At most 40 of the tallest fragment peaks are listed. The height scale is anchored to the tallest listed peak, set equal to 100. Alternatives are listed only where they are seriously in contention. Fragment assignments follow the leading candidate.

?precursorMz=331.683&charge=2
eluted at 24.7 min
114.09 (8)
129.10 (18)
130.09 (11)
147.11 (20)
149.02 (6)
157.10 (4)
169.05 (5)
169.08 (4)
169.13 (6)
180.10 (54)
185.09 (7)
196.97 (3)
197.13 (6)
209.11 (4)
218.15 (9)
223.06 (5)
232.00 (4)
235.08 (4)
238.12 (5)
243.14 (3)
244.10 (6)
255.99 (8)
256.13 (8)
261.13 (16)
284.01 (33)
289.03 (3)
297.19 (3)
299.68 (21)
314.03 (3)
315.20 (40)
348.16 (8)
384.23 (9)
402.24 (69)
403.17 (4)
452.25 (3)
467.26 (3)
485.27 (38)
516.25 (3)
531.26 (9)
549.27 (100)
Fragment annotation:
m/z 147.11: y1
m/z 218.15: y2
m/z 315.20: y3
m/z 402.24: y4
m/z 549.27: y5
m/z 261.13: b2
m/z 348.16: b3
m/z 516.25: b5
m/z 129.10: y1-H2O
m/z 130.09: y1-NH3
m/z 297.19: y3-H2O
m/z 384.23: y4-H2O
m/z 485.27: y5-CH4SO
m/z 531.26: y5-H2O
m/z 197.13: b2-CH4SO
m/z 452.25: b5-CH4SO
m/z 299.68: precursor-CH4SO++
m/z 157.10: int(SP-CO)
m/z 185.09: int(SP)
m/z 235.08: int(M[Oxidation]S)
m/z 238.12: int(SPA-H2O)
m/z 256.13: int(SPA)
m/z 403.17: int(M[Oxidation]SPA)
What it could be: {"IM[Oxidation]SPAK": "99%"}
Modifications: oxidation on M2
Calculated monoisotopic mass: 661.3469 Da
Matched intensity: 73%
Cleavages seen: 5 of 5

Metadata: Organism(s): Homo sapiens. Frag. method: HCD.